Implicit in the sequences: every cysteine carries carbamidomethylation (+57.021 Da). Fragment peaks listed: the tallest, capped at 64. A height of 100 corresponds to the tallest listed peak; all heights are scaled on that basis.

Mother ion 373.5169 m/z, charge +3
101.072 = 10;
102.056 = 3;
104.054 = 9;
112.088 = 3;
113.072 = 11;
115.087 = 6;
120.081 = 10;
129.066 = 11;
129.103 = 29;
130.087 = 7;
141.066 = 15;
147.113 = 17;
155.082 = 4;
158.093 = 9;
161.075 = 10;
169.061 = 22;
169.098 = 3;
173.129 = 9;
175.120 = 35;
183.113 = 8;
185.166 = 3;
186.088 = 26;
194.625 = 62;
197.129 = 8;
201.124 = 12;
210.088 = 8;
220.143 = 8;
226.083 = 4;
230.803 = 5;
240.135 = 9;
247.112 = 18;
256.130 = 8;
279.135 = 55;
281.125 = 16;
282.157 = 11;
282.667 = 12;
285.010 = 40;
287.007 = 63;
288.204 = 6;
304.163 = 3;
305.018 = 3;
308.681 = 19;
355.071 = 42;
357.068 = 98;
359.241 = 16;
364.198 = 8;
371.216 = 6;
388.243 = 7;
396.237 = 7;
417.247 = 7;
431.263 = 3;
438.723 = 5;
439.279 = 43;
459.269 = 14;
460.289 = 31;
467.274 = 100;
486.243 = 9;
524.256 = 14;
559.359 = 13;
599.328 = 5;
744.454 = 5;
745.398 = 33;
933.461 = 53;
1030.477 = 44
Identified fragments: y1+ +R 175.120; y3+ +GR 388.243; y3++ 194.625; y5++ +LD 308.681; y6+ +E 745.398; y7++ +M 438.723; y8+ +G 933.461; y9++ +N 524.256; b2+ +AN 186.088; y3-NH3+ 371.216; y4-NH3+ 486.243; y5-NH3+ 599.328; y6-H2O++ 364.198; y9-NH3+ 1030.477; b2-NH3+ 169.061; b3-NH3+ 226.083; a2+ 158.093; imm(E) 102.056; imm(M) 104.054; imm(R-NH3) 112.088
Putative peptide: ANGMELDGRR, 99%
Elemental formula: C43H75N17O16S
Precursor error: -0.9 ppm
Share of listed intensity explained: 31%
Neutral mass: 1117.529 Da

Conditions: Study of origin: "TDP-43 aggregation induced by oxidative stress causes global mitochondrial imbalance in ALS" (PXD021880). The sample was prepared from Mus musculus. Cleaved with trypsin. Analysis was carried out on Q Exactive HF. Note that fragments of known charge are reported as if singly charged.